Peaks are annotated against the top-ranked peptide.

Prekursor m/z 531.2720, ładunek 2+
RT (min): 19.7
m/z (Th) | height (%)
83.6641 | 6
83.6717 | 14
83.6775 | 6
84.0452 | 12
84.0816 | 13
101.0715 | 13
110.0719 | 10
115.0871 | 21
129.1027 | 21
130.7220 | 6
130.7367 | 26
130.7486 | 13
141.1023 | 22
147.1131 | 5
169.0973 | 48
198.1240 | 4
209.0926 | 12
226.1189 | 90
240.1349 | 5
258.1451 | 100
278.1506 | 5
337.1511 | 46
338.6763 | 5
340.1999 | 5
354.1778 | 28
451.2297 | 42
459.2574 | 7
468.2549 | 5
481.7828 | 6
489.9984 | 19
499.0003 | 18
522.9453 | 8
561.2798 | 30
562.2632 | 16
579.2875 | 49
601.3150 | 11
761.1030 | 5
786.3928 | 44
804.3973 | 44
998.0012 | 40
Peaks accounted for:
  258.15 y3
  226.12 b2
  354.18 b3
  451.23 b4
  579.29 b5
  804.40 b7
  240.13 y3-H2O
  209.09 b2-NH3
  337.15 b3-NH3
  561.28 b5-H2O
  562.26 b5-NH3
  786.39 b7-H2O
  101.07 a1
  198.12 a2
  141.10 int PA-CO
  169.10 int PA
  84.05 immonium Q-NH3
Best hit: QPQPQPQPAA
Reliability: confident, 99%
Other possibilities: none
Calculated mass: 1060.5302 Da; Matched intensity: 69%; Cleavages seen: 5 of 9; Species: Homo sapiens; Stretches of unproven order: Q1-P2, P6-Q7, P8-A10

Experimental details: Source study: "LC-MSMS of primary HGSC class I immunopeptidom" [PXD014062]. Source species: Homo sapiens. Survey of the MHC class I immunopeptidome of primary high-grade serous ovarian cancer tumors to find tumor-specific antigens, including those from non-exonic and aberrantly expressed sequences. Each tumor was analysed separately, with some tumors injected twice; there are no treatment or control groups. Sample conditions: material: ovarian tumor tissue; clinical group: high-grade serous ovarian carcinoma; extract: MHC class I immunoprecipitated peptides (W6/32). No protease step here; the peptides were measured undigested. MS used: Q Exactive HF.